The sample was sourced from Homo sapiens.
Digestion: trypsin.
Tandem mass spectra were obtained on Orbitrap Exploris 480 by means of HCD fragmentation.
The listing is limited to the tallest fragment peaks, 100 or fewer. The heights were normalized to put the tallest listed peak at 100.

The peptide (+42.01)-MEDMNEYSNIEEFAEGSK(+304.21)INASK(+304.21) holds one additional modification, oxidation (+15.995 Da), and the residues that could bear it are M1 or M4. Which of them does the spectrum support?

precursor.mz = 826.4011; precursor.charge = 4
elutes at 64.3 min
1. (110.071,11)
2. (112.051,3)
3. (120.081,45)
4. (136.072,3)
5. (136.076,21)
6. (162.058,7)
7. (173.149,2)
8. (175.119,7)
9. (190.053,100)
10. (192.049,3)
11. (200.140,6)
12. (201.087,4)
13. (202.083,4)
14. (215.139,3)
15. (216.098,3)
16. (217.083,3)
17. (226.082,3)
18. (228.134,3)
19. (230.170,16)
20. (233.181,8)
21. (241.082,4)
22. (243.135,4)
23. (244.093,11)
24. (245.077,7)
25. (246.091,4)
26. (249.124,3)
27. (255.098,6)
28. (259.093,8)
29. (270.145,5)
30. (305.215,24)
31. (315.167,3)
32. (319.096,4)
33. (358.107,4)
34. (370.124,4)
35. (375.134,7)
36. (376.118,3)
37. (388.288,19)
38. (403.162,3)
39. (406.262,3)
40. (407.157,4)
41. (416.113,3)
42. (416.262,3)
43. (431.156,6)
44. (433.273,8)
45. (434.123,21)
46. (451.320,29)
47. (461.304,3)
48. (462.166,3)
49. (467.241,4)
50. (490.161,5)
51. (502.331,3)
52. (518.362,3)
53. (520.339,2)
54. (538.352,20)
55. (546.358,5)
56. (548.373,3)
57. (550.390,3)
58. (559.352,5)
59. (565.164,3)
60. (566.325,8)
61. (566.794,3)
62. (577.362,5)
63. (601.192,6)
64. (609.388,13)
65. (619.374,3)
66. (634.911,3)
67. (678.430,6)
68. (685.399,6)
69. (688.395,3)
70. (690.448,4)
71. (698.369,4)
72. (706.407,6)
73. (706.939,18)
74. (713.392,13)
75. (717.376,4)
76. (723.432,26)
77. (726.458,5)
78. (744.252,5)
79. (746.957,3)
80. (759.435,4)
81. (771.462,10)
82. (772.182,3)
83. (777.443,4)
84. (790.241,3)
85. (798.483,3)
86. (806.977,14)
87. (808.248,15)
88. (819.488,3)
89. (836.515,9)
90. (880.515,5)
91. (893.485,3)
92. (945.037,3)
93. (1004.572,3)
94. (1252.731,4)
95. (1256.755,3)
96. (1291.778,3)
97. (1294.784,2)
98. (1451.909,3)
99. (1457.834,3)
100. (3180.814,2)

With the modification on M1 there is a fit to b1 at 190.053, b2 at 319.096 and b3 at 434.123; with it on M4 there is not. The peptide is (+42.01)-M(+15.99)EDMNEYSNIEEFAEGSK(+304.21)INASK(+304.21); the site is M1.

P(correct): 99%
Ions assigned: {"190.053": "b1", "120.081": "imm. F", "451.320": "y1", "723.432": "y4", "305.215": "cleaved tag", "136.076": "imm. Y", "434.123": "b3", "538.352": "y2", "706.939": "y8++", "808.248": "b6", "806.977": "y10++", "609.388": "y3", "244.093": "int(NE)", "771.462": "y9++", "836.515": "y5", "259.093": "int(EE)", "162.058": "a1", "245.077": "int(ED)", "375.134": "int(MNE)", "706.407": "y4-NH3", "255.098": "b2-CH4SO", "200.140": "int(NI-CO)", "678.430": "y7++", "490.161": "int(EDMN)", "744.252": "b6-CH4SO", "577.362": "int(GSK(+304.21))", "559.352": "int(GSK(+304.21)-H2O)", "880.515": "y11++", "241.082": "int(EE-H2O)", "202.083": "int(SN)", "319.096": "b2", "201.087": "int(AE)", "370.124": "b3-CH4SO", "358.107": "int(EDM-H2O)", "407.157": "int(NEY)", "246.091": "int(MN)", "243.135": "int(IE)", "690.448": "int(GSK(+304.21)I)", "315.167": "int(SNI)", "216.098": "int(NE-CO)", "945.037": "y12++", "228.134": "int(NI)", "376.118": "int(EDM)", "634.911": "y6++", "819.488": "y5-NH3", "226.082": "int(NE-H2O)", "565.164": "b4", "217.083": "int(ED-CO)", "790.241": "b6-H2O", "416.113": "b3-H2O", "215.139": "int(IE-CO)", "520.339": "y2-H2O"}